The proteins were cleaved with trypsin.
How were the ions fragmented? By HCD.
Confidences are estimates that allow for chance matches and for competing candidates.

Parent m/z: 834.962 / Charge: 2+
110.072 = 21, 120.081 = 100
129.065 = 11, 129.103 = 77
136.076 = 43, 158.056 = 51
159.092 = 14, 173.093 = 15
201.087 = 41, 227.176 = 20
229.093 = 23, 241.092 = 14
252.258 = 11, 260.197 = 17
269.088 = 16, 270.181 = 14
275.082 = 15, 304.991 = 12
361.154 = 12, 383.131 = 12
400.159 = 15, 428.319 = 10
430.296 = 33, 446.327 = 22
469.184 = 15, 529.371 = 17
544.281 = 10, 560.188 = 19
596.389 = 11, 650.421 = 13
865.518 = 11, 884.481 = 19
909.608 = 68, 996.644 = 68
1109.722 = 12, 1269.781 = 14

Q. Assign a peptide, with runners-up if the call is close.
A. (carb)-NAGNC(cam)LSPAVIVGLLK (confident, 99%)

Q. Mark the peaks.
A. {"y2": 260.197, "y5": 529.371, "y9": 909.608, "y10": 996.644, "y11": 1109.722, "b1": 158.056, "b2": 229.093, "b4": 400.159, "b5": 560.188, "y1-H2O": 129.103, "b3-NH3": 269.088, "b4-NH3": 383.131, "internal-AG": 129.065, "internal-LL": 227.176, "internal-IVG": 270.181, "internal-NC(cam)": 275.082, "internal-C(cam)LS": 361.154}